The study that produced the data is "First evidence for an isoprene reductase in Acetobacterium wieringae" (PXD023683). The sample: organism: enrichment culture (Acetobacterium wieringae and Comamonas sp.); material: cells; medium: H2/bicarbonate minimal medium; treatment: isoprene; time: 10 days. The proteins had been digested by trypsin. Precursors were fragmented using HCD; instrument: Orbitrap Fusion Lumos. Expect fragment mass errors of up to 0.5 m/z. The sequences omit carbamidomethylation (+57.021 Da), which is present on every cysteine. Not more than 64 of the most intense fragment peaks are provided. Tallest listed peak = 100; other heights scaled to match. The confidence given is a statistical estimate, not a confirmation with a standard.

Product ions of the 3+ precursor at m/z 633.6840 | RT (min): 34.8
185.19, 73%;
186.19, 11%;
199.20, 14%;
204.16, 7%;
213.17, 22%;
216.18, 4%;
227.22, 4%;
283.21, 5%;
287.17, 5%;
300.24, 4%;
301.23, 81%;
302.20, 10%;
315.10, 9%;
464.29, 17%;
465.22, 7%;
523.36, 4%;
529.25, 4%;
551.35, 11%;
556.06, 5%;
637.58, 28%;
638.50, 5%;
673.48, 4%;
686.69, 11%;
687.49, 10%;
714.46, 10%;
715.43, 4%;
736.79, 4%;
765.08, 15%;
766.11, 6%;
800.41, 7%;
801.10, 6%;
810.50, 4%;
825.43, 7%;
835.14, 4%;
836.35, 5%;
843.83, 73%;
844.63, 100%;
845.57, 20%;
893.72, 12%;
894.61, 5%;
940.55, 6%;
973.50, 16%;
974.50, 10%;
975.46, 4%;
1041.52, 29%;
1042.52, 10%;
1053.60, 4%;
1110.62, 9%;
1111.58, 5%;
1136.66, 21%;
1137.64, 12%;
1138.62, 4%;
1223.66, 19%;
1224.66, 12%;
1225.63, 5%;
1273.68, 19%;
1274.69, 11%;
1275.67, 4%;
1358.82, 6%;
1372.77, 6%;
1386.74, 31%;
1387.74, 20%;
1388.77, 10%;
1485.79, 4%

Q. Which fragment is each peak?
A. {"y(2) +GK": 204.16, "y(3) +P": 301.23, "y(4) +Y": 464.29, "y(8)": 844.63, "y(9) +E": 973.50, "y(10) +Y": 1136.66, "y(11) +H": 1273.68, "y(11)²⁺": 637.58, "y(12) +V": 1372.77, "y(12)²⁺": 686.69, "y(14)²⁺ +GV": 765.08, "y(16)²⁺ +SA": 843.83, "y(17)²⁺ +V": 893.72, "b(2) +LV": 213.17, "b(3) +S": 300.24, "y(16)-H2O²⁺": 835.14, "a(2)": 185.19, "y(4) M+1": 465.22, "y(8) M+1": 845.57, "y(9) M+1": 974.50, "y(10) M+1": 1137.64, "y(11) M+1": 1274.69}

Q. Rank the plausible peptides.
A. LVSAGVVHYEPLGLYPGK
Probability: 99%

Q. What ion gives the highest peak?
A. The ion observed at m/z 844.63 is y(8). It represents the last 8 residues (PLGLYPGK), charge 1+.

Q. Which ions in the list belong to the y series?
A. y2, y3, y4, y8, y9, y10, y11, y12, y14, y16 and y17.